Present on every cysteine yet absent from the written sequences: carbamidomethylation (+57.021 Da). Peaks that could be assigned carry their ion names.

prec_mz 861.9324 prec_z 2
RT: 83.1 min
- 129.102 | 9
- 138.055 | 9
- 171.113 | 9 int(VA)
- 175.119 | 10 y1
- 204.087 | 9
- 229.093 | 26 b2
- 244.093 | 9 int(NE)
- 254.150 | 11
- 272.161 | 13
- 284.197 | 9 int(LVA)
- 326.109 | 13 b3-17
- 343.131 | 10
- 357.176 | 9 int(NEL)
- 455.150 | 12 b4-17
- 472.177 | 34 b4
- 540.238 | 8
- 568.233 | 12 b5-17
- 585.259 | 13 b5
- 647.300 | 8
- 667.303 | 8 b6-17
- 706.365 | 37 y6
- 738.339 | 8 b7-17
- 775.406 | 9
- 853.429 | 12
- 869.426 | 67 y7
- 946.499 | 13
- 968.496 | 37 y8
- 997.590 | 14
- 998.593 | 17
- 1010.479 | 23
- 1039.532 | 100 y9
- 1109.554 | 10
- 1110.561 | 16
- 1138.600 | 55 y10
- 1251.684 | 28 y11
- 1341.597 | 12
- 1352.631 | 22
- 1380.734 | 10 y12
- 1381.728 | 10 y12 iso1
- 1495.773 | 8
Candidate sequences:
- NNNELVAVYGNFVNR (0.99)
Modified residues: none
Calculated mass: 1721.8485 Da
Share of listed intensity explained: 69%
Backbone bonds with an ion: 9 of 14
Order taken from the database: G10-N14

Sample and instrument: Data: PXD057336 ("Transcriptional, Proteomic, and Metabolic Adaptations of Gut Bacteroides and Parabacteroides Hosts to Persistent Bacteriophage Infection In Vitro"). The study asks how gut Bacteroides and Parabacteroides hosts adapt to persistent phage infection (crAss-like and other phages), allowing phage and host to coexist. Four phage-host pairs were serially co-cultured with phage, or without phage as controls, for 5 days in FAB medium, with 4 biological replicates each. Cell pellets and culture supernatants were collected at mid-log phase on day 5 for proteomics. The proteins were cleaved with trypsin. How were the spectra acquired? On Orbitrap Exploris 480, using HCD.